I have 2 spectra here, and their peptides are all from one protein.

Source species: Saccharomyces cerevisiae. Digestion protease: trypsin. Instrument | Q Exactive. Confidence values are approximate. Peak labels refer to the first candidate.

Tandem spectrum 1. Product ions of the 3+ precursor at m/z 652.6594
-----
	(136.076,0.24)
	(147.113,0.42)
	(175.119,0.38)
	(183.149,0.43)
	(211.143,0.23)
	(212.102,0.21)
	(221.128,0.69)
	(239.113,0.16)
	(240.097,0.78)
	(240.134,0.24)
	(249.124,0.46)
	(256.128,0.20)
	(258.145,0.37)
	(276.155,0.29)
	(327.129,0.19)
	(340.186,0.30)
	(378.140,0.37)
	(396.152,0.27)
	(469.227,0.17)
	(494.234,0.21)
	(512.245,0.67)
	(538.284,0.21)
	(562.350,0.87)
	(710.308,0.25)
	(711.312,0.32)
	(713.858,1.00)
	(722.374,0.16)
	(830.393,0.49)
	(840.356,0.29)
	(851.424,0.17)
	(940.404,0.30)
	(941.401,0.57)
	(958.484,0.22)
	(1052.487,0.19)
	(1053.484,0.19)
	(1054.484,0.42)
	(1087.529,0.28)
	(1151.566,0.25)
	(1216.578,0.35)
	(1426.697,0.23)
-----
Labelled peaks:
ion	m/z
y1 +K	147.113
y2 +E	276.155
y4 +YV	538.284
y6 +YE	830.393
y7 +K	958.484
y8 +E	1087.529
y9 +E	1216.578
y11 +PL	1426.697
y11(2+)	713.858
y2-H2O	258.145
b2-H2O	239.113
b2-NH3	240.097
b3-NH3	327.129
b5-H2O	512.245
b7-H2O	722.374
b8-H2O	851.424
int(PL-CO)	183.149
int(PL)	211.143
int(PLE)	340.186
int(PLEE)	469.227
imm. Y	136.076
Suggested sequence: QQSSVPLEEKYEYVEK
Est. probability: 0.99
Runners-up: none found

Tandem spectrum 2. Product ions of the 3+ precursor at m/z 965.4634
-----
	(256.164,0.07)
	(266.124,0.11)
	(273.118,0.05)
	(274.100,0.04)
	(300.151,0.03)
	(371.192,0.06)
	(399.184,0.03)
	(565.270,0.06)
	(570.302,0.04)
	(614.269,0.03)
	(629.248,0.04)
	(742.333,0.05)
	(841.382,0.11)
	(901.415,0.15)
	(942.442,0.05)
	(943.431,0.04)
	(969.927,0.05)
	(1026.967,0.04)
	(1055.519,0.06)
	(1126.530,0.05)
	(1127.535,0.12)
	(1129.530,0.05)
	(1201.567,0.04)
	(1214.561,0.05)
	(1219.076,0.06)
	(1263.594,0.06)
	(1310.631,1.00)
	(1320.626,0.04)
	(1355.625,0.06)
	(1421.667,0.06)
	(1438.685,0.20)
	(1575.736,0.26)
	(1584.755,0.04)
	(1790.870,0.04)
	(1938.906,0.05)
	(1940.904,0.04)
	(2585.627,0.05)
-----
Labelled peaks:
ion	m/z
y4	565.270
y6 +FE	841.382
y8 +TL	1055.519
y11 +PSA	1310.631
y12 +Q	1438.685
y13 +H	1575.736
y16 +C(mmts)TI	1938.906
y16(2+)	969.927
y19(2+) +SIL	1126.530
y21(2+) +GQ	1219.076
y24(2+) +ADS	1355.625
b3 +ALA	256.164
b4 +D	371.192
b15	1584.755
b19	1940.904
y2-NH3	273.118
y12-NH3	1421.667
int(HQ)	266.124
int(ADS)	274.100
int(LAD)	300.151
Suggested sequence: ALADSGQSILC(mmts)TIHQPSATLFEQFDR
Est. probability: 0.99
Runners-up: none found

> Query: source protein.
ATP-dependent permease PDR12 (PDR12, Q02785).